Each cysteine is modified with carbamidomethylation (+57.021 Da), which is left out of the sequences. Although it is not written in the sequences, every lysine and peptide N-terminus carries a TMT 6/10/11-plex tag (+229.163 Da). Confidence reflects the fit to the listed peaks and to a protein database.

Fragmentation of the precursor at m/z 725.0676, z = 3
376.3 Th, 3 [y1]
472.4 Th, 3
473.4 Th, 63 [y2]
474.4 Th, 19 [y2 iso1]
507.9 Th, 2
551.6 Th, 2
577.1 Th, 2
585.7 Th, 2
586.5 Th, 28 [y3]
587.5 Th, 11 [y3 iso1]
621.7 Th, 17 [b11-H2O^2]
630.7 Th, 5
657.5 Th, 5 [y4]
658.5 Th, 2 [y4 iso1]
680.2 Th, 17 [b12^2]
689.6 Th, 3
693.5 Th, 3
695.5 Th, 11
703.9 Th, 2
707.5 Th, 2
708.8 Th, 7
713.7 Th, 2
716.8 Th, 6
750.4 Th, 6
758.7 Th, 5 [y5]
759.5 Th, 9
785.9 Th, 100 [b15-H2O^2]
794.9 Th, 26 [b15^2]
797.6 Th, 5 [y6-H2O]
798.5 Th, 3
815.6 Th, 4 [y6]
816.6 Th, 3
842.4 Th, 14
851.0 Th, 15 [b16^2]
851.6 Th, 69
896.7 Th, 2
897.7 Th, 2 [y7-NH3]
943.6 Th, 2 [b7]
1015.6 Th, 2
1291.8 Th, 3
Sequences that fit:
- SPDSNNVASSAVGTALPK (90%)
Mods: only the fixed ones; Molecular formula: C87[13C]8H159N23[15N]2O32; Calculated monoisotopic mass: 2172.1792 Da; Matched intensity: 66%; Bond coverage: 7 of 17; Measured neutral mass: 2172.181 Da

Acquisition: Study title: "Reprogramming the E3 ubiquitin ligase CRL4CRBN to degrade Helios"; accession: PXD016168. Sample species: Homo sapiens. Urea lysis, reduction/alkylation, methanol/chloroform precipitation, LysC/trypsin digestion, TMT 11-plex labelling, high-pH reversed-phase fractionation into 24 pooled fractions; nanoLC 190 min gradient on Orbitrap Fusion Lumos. Sample conditions: run type: fraction series; strain: Jurkat; material: cells; health: T-cell acute lymphoblastic leukemia cell line; time: 4 hours; tmt channels: vehicle (DMSO) x3, ALV1 1 µM, ALV2 1 µM; fraction: 12. Peptides were produced with trypsin as the protease. Precursors were fragmented using CID; instrument: Orbitrap Fusion Lumos. Expect fragment mass errors of up to 0.5 m/z.